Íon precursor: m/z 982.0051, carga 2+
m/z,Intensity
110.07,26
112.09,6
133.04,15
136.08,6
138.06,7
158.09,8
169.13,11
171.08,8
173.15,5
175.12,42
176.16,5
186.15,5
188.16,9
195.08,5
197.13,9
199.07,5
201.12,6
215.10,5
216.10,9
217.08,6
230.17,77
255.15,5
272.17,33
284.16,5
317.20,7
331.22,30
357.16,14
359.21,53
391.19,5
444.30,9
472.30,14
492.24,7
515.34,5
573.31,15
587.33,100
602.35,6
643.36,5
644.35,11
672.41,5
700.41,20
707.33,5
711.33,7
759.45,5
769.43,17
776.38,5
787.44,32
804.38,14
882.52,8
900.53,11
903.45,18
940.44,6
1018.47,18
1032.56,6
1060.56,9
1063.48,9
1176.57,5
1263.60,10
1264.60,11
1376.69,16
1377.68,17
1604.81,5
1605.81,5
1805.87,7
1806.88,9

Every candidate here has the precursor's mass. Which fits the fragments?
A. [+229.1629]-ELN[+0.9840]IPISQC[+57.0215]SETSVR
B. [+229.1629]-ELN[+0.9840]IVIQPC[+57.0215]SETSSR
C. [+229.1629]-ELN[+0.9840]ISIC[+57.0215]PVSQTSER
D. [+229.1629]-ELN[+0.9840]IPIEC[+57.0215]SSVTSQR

Option C, [+229.1629]-ELN[+0.9840]ISIC[+57.0215]PVSQTSER. Per candidate, the matched b and y ions number 8 for A, 8 for B, 17 for C and 8 for D.

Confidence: secure, 99%
Peaks accounted for: {"112.09": "imm. R-NH3", "133.04": "imm. C(cam)", "158.09": "y1-NH3", "169.13": "int(PV-CO)", "175.12": "y1", "197.13": "int(PV)", "199.07": "int(SE-H2O)", "201.12": "int(IS)", "216.10": "int(SQ)", "217.08": "int(SE)", "230.17": "intact tag", "284.16": "int(PVS)", "331.22": "a1", "357.16": "int(C[+57.0215]PV)", "359.21": "b1", "391.19": "y3", "444.30": "a2", "472.30": "b2", "492.24": "y4", "587.33": "b3", "672.41": "a4", "700.41": "b4", "707.33": "y6", "759.45": "a5", "769.43": "b5-H2O", "787.44": "b5", "882.52": "b6-H2O", "900.53": "b6", "903.45": "y8", "1032.56": "a7", "1060.56": "b7", "1063.48": "y9", "1176.57": "y10", "1263.60": "y11", "1264.60": "y11 isotope", "1376.69": "y12", "1377.68": "y12 isotope", "1604.81": "y14", "1605.81": "y14 isotope"}